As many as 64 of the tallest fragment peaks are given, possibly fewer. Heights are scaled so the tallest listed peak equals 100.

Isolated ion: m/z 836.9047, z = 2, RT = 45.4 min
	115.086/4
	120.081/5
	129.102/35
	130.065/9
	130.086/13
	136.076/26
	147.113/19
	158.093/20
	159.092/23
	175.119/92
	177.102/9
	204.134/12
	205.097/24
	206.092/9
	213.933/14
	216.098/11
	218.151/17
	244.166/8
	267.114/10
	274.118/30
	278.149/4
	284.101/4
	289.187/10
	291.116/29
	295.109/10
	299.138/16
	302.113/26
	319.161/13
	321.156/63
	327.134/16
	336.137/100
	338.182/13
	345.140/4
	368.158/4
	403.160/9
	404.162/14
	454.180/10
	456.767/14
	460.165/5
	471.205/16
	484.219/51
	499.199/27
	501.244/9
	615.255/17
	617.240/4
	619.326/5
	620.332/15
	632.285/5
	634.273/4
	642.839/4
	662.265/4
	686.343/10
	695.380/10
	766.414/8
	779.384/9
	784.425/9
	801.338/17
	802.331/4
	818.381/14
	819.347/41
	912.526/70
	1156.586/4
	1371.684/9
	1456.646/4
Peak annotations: {"y1-H2O+": 129.10, "y1-NH3+": 130.09, "y1+": 147.11, "imm. W": 159.09, "y2+": 218.15, "a2+": 274.12, "b2-H2O+": 284.10, "y3+": 289.19, "b2+": 302.11, "int SQE": 345.14, "y8++": 456.77, "int SQED": 460.17, "y12++": 686.34, "int PREQLA": 695.38, "y13++": 779.38, "y8+": 912.53, "y10+": 1156.59, "y12+": 1371.68}
Ranked matches: {"DWSQEDPREQLAAK": "90%"}
Modified residues: none | Molecular formula: C71H109N21O26 | Precursor mass error: +5.7 ppm | Explained intensity: 28% | Bonds covered: 7 of 13 | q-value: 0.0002 | Source protein: Succinate--CoA ligase [ADP-forming] subunit beta, mitochondrial (DPMN_137874, A0A9D4G698) | Residues: 279-292 | Measured neutral mass: 1671.795 Da

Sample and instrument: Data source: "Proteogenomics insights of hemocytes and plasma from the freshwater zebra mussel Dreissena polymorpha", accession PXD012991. The sample material stems from Dreissena polymorpha. Peptides were generated by digestion with trypsin. The peptides were measured on Q Exactive.